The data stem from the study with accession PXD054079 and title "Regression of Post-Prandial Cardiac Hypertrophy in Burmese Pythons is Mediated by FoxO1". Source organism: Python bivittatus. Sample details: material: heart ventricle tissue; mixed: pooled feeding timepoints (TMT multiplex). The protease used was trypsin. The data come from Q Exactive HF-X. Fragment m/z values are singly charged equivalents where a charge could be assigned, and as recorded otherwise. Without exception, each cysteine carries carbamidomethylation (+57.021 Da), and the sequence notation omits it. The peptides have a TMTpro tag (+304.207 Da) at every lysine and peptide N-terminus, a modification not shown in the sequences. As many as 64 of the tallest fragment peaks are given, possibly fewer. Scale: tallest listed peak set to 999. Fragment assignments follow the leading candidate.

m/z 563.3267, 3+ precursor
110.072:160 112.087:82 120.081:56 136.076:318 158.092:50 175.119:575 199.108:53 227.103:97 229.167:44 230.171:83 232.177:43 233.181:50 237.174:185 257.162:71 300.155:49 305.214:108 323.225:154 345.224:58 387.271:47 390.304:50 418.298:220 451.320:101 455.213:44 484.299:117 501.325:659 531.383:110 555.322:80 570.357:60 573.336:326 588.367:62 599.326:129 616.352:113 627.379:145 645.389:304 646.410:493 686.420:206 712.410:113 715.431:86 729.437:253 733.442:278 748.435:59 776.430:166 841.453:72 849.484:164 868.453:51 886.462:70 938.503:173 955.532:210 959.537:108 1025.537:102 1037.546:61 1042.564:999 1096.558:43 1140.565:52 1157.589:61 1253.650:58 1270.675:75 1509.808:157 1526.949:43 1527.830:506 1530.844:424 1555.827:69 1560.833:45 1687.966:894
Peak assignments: y1 +R = 175.119 | y4 +AVR = 501.325 | y5 +D = 616.352 | y6 +L = 729.437 | y8 +PE = 955.532 | y9 +S = 1042.564 | y10 +D = 1157.589 | y11 +L = 1270.675 | b1 +L = 418.298 | b2 +L = 531.383 | b3 +D = 646.410 | b4 +S = 733.442 | b6 +PE = 959.537 | y1-NH3 = 158.092 | y4-NH3 = 484.299 | y5-NH3 = 599.326 | y6-NH3 = 712.410 | y7-NH3 = 841.453 | y8-NH3 = 938.503 | y9-NH3 = 1025.537 | y10-NH3 = 1140.565 | y11-NH3 = 1253.650 | b4-H2O = 715.431 | a1 = 390.304 | precursor = 1687.966 | int PE-CO = 199.108 | int PE = 227.103 | int LDA = 300.155 | int PELD = 455.213 | Imm-R-NH3 = 112.087 | tag ion = 305.214
First choice: LLDSPELDAVRR, confident, 99%
Share of listed intensity explained: 60%